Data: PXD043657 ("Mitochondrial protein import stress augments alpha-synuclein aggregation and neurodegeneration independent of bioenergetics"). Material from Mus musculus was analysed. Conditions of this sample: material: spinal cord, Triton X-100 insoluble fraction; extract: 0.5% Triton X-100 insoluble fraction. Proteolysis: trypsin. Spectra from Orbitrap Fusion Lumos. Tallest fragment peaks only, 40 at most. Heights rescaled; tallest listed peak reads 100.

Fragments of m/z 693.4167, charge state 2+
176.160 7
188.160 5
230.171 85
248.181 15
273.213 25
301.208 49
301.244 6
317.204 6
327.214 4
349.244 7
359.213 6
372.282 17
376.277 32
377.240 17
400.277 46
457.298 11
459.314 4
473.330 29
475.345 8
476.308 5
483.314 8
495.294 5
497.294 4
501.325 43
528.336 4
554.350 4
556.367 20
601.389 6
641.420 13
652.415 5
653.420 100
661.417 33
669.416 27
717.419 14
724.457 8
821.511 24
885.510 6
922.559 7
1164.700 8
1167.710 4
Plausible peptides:
- [TMT6plex]-AVTPAPPM[Oxidation]K[TMT6plex] [98%]
PTMs: a TMT 6/10/11-plex tag on the N-terminus, oxidation on M8 and a TMT 6/10/11-plex tag on K9; Error: +2.5 ppm; Explained intensity: 82%; Bonds covered: 5 of 8; Source protein: NADH dehydrogenase [ubiquinone] 1 alpha subcomplex subunit 7 (Ndufa7, Q9Z1P6); Location: 94-102; Organism: Mus musculus; Measured neutral mass: 1384.819 Da; Stretches of unproven order: P4-A5, P6-M8
Marked peaks:
176.160 7 ?
188.160 5 ?
230.171 85 whole tag
248.181 15 ?
273.213 25 a(1)
301.208 49 b(1)
301.244 6 ?
317.204 6 ?
327.214 4 y(4)-CH4SO++
349.244 7 ?
359.213 6 y(4)++
372.282 17 a(2)
376.277 32 y(1)
377.240 17 ?
400.277 46 b(2)
457.298 11 ?
459.314 4 y(2)-CH4SO
473.330 29 a(3)
475.345 8 ?
476.308 5 ?
483.314 8 b(3)-H2O
495.294 5 ?
497.294 4 ?
501.325 43 b(3)
528.336 4 ?
554.350 4 ?
556.367 20 y(3)-CH4SO
601.389 6 ?
641.420 13 a(5)
652.415 5 ?
653.420 100 y(4)-CH4SO
661.417 33 precursor-CH4SO++
669.416 27 b(5)
717.419 14 y(4)
724.457 8 y(5)-CH4SO
821.511 24 y(6)-CH4SO
885.510 6 y(6)
922.559 7 y(7)-CH4SO
1164.700 8 ?
1167.710 4 ?